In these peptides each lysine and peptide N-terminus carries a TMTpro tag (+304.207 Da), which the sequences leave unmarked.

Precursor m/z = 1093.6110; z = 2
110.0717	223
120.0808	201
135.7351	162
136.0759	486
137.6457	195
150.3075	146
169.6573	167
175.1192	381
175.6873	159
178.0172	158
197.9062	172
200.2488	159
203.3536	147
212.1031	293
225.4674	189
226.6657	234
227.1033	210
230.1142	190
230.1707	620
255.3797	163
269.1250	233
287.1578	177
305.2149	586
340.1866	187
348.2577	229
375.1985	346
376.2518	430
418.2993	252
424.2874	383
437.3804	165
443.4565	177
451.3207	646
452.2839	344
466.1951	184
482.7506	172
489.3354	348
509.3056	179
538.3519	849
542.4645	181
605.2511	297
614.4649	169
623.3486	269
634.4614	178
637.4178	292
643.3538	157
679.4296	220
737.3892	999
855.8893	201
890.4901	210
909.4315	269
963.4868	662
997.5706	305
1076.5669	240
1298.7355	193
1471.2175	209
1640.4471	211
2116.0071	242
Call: FGGGNPELLTQMVSK [0.99]
PTMs: only the fixed ones | Formula: C85[13C]14H162N20[15N]4O28S | Calculated monoisotopic mass: 2185.2062 Da | Error: +0.6 ppm | Share of listed intensity explained: 40% | Protein: Trifunctional enzyme subunit alpha, mitochondrial (HADHA, P40939) | Neutral mass: 2185.207 Da
Explained peaks: 120.08 -> imm(F) | 269.13 -> internal GNP | 305.21 -> whole tag | 340.19 -> internal PEL | 424.29 -> a1 | 451.32 -> y1 | 452.28 -> b1 | 509.31 -> b2 | 538.35 -> y2 | 623.35 -> b4 | 637.42 -> y3 | 737.39 -> b5 | 963.49 -> b7 | 997.57 -> y6 | 1076.57 -> b8

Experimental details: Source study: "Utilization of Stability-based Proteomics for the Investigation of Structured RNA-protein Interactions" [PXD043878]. Biological source: Homo sapiens. Conditions of this sample: strain: LNCaP; material: nuclear lysate. The proteins underwent trypsin digestion. Peptides were fragmented with HCD and the spectra were recorded on Orbitrap Exploris 480.